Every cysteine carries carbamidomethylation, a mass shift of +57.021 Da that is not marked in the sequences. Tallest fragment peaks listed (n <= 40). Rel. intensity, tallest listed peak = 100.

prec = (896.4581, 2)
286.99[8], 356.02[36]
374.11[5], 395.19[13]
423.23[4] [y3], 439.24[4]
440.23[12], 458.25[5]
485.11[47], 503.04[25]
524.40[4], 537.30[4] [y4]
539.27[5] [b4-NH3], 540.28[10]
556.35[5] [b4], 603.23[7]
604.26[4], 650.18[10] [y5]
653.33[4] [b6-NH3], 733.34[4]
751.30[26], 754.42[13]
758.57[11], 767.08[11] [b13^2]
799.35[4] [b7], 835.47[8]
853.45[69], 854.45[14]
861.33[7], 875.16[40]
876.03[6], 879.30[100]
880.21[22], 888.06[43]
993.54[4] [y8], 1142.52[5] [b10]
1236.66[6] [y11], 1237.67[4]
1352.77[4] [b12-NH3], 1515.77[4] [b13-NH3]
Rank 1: [Carbamyl]-RNIEGGEQSQLNYLK
Match confidence: very weak

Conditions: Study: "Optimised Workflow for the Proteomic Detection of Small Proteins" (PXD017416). The biological material was derived from Bacillus subtilis subsp. subtilis str. 168. Conditions of this sample: strain: 168 trp+; material: cells; extract: Lys-C digest; method: LTQ Orbitrap Elite, CID. Fragmented using CID. Fragment m/z values are accurate only to about 0.5.